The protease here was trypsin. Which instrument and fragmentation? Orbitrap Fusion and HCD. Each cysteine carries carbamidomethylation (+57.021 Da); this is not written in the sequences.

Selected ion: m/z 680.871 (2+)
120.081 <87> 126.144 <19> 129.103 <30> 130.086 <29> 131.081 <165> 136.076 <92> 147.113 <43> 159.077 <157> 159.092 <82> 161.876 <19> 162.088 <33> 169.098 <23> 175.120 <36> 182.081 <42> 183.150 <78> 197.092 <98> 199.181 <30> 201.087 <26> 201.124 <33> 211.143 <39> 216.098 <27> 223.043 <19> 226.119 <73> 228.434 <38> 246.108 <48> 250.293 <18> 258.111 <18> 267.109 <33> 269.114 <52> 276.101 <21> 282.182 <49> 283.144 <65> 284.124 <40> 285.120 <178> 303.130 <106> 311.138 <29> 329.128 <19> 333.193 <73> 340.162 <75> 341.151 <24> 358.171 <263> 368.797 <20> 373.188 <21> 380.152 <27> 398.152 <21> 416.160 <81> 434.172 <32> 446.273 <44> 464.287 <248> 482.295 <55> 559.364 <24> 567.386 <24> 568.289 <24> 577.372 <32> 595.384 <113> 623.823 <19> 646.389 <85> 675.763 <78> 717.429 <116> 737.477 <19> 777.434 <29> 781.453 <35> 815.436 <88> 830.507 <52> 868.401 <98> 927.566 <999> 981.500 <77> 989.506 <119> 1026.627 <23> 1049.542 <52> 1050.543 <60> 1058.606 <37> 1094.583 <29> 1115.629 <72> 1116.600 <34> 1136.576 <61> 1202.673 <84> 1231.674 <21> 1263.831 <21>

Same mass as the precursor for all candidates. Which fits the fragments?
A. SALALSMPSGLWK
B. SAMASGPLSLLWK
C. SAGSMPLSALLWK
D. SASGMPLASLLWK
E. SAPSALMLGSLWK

Chosen: D (SASGMPLASLLWK).

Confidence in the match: secure, 99%
Peak labels:
y1+ 147.113
y2+ 333.193
y3+ 446.273
y4+ 559.364
y5+ 646.389
y6+ 717.429
y7+ 830.507
y8+ 927.566
y8++ 464.287
y9+ 1058.606
y10+ 1115.629
y11+ 1202.673
b2+ 159.077
b3+ 246.108
b4+ 303.130
b5+ 434.172
y1-H2O+ 129.103
y1-NH3+ 130.086
b4-H2O+ 285.120
b5-H2O+ 416.160
a2+ 131.081
internal PL-CO 183.150
internal SL 201.124
internal PL 211.143
internal ASG 216.098
internal SGM 276.101
internal PLA 282.182
internal PLASL 482.295
internal PLASLL 595.384
immonium W 159.092